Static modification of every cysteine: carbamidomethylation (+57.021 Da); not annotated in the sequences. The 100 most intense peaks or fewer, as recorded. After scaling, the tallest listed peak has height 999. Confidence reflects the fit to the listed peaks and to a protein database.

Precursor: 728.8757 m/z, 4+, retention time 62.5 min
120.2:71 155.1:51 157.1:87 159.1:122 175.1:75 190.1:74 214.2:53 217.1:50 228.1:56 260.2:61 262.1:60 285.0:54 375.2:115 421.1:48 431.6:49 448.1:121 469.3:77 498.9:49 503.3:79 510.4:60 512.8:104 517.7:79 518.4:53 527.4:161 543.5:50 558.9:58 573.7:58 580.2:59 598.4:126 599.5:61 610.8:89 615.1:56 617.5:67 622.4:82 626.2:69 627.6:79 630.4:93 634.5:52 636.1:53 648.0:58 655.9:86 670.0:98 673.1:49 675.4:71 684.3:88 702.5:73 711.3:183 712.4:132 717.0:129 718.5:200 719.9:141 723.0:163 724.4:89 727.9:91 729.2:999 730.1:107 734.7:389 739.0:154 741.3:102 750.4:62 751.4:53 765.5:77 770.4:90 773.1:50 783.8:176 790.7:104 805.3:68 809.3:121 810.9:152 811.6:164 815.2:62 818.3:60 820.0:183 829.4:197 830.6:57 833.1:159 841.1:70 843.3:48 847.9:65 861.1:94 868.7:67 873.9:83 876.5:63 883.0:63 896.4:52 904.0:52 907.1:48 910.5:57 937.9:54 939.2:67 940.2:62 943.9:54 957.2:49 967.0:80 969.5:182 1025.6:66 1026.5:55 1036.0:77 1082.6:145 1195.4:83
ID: ALWGHAVETAAGKDTPSGHWEIAGVPVR, near certain, 99%
PTMs: none | Molecular formula: C131H198N38O38 | Precursor error: +0.3 ppm | Intensity explained: 14% | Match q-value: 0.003 | Stretches of unproven order: A1-G4, A6-A10, A11-K13, D14-E21, G24-V27
Peak labels:
  175.1 y1
  527.4 y5
  598.4 y6
  711.3 y7
  810.9 y15^2
  939.2 y18^2
  783.8 y23^3
  829.4 y24^3
  157.1 a2 or y1-H2O
  159.1 imm(W)
  599.5 y6+i

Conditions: The sample was obtained from Methylorubrum extorquens PA1. Recorded for this sample: strain: PA1; material: bacterial cells. Proteolytic enzyme: trypsin. The measurements used Orbitrap Fusion as the mass spectrometer and HCD for fragmentation. MS2 resolution: low (0.5 m/z tolerance).